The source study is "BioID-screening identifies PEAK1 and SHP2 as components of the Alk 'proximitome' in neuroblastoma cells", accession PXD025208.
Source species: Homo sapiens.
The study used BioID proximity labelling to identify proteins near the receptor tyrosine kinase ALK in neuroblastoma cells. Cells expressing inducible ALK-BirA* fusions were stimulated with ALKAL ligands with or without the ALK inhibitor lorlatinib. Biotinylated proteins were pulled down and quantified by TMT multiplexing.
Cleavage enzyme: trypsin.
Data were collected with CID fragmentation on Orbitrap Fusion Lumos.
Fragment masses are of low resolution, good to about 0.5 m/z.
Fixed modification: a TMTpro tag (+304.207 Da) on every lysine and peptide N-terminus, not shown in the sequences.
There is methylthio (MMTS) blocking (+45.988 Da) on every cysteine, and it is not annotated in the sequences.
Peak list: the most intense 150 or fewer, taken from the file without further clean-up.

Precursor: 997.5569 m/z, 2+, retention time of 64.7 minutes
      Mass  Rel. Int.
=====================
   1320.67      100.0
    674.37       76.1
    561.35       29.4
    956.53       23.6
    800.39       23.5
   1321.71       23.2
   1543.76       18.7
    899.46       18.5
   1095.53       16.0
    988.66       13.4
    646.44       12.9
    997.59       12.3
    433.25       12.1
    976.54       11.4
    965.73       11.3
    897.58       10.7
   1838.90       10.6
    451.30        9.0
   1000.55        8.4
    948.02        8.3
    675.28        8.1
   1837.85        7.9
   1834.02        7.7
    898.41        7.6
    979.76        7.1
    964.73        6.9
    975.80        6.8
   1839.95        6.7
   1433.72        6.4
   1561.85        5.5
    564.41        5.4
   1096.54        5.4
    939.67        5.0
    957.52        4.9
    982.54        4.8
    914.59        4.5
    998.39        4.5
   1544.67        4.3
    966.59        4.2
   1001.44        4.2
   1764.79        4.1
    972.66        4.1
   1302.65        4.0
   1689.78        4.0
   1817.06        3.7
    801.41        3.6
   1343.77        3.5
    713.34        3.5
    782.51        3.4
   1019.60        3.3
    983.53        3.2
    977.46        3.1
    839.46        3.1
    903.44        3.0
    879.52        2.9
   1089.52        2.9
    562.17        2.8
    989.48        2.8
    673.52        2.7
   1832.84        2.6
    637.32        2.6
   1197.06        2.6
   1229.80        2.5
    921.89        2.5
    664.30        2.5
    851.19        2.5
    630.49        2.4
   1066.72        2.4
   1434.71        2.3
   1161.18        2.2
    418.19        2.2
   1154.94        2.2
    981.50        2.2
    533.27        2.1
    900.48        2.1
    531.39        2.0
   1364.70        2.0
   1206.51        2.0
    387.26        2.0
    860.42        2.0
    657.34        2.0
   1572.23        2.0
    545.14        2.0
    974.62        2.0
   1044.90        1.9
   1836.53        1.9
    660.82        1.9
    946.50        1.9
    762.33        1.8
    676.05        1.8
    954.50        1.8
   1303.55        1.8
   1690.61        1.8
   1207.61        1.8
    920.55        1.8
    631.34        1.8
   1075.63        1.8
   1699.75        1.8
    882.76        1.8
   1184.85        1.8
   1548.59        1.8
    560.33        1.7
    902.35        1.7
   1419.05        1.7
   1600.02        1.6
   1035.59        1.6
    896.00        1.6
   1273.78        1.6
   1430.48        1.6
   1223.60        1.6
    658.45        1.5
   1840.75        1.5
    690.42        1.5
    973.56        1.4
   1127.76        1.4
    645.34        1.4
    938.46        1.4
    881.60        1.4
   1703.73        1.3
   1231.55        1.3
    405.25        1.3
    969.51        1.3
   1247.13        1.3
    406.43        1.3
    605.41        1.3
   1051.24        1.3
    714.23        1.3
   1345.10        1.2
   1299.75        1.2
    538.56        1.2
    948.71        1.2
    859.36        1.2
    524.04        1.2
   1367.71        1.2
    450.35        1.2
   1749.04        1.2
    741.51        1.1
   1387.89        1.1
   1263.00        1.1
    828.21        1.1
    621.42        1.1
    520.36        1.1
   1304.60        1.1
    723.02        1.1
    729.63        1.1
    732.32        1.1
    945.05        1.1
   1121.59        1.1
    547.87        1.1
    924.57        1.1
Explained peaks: 451.30 -> y1 +K | 564.41 -> y2 +L | 713.34 -> y3 +C | 800.39 -> y4 +S | 897.58 -> y5 +P | 1095.53 -> y7 +TP | 1320.67 -> y9 +PQ | 1433.72 -> y10 +L | 1561.85 -> y11 +Q | 433.25 -> b1 +Q | 561.35 -> b2 +Q | 674.37 -> b3 +L | 899.46 -> b5 +PQ | 1000.55 -> b6 +T | 1543.76 -> b11 | 879.52 -> y5-H2O | 976.54 -> y6-H2O | 1206.51 -> y8-NH3 | 1302.65 -> y9-H2O | 982.54 -> b6-H2O | 533.27 -> a2 | 646.44 -> a3 | 988.66 -> p-H2O++ | 562.17 -> b2 iso1 | 675.28 -> b3 iso1 | 714.23 -> y3 iso1 | 801.41 -> y4 iso1 | 898.41 -> y5 iso1 | 900.48 -> b5 iso1 | 1001.44 -> b6 iso1 | 1096.54 -> y7 iso1 | 1207.61 -> y8-NH3 iso1 | 1303.55 -> y9-H2O iso1 | 1321.71 -> y9 iso1 | 1434.71 -> y10 iso1 | 1544.67 -> b11 iso1
Best hit: QQLPQTPPSCLK (0.99)
Formula: C75[13C]14H150N18[15N]4O24S2
Error: +0.3 ppm
Matched intensity: 59%
Bonds covered: 10 of 11
Protein's organism: Homo sapiens
Order not fixed by the main ion series: P4-Q5